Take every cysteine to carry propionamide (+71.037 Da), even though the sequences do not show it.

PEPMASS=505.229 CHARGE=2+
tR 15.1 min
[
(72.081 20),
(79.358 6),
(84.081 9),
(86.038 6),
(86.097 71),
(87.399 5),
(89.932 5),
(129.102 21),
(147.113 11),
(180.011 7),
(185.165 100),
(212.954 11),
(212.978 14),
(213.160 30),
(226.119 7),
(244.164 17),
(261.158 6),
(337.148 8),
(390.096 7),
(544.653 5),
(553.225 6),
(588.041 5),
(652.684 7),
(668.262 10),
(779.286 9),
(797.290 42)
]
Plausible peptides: {"LVEDM[Dioxidation]ENK": 0.85}
Modifications: dioxidation on M5
Calculated monoisotopic mass: 1008.4434 Da
Bonds covered: 5 of 7
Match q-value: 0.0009
Source protein: F-actin-capping protein subunit beta (CAPZB, P79136)
Residues: 245-252
Order not shown by the fragments: L1-V2, M5-E6
Marked peaks:
[
(72.081 20) Imm-V,
(79.358 6) none,
(84.081 9) Imm-K-NH3,
(86.038 6) none,
(86.097 71) Imm-L/I,
(87.399 5) none,
(89.932 5) none,
(129.102 21) y1-H2O,
(147.113 11) y1,
(180.011 7) none,
(185.165 100) a2,
(212.954 11) none,
(212.978 14) none,
(213.160 30) b2,
(226.119 7) none,
(244.164 17) none,
(261.158 6) y2,
(337.148 8) none,
(390.096 7) none,
(544.653 5) none,
(553.225 6) y4,
(588.041 5) none,
(652.684 7) none,
(668.262 10) y5,
(779.286 9) y6-H2O,
(797.290 42) y6
]

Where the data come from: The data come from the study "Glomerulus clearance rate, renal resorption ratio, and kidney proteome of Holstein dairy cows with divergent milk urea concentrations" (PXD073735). Taxon: Bos taurus. For digestion, trypsin was used. Run on Q Exactive HF.